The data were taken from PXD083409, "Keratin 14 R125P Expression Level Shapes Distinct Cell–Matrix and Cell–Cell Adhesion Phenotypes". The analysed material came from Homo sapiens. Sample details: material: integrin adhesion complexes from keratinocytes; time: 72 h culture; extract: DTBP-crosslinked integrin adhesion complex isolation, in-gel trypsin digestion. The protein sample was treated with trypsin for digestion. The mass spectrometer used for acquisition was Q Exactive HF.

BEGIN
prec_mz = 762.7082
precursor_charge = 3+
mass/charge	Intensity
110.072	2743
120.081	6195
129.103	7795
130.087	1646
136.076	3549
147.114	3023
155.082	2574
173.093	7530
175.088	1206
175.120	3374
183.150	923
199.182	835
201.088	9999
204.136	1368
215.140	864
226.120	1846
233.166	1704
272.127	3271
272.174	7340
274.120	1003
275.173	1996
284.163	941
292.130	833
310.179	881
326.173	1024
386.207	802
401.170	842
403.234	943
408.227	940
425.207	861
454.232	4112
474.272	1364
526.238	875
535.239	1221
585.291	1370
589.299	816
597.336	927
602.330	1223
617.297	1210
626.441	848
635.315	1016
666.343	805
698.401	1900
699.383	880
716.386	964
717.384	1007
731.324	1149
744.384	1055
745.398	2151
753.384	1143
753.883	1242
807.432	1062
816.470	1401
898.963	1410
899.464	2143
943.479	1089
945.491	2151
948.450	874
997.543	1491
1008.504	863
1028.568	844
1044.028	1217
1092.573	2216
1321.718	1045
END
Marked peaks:
y1 +K: 147.11
y2 +G: 204.14
y3 +A: 275.17
y4 +Q: 403.23
y5 +A: 474.27
y6 +Q: 602.33
y8 +TL: 816.47
y10 +FE: 1092.57
y12 +TK: 1321.72
y16²⁺: 943.48
b2 +AE: 201.09
b3 +A: 272.13
b4 +E: 401.17
y1-H2O: 129.10
y1-NH3: 130.09
y4-NH3: 386.21
y13-H2O²⁺: 716.39
y15-H2O²⁺: 898.96
a2: 173.09
TL internal: 215.14
AW(+15.99) internal: 274.12
YQ internal: 292.13
Imm-F: 120.08
Imm-Y: 136.08
y15-H2O²⁺ M+1: 899.46
Proposed peptides:
1. AEAEAW(+15.99)YQTKFETLQAQAGK (confidence 0.70)
Precursor neutral mass: 2285.103 Da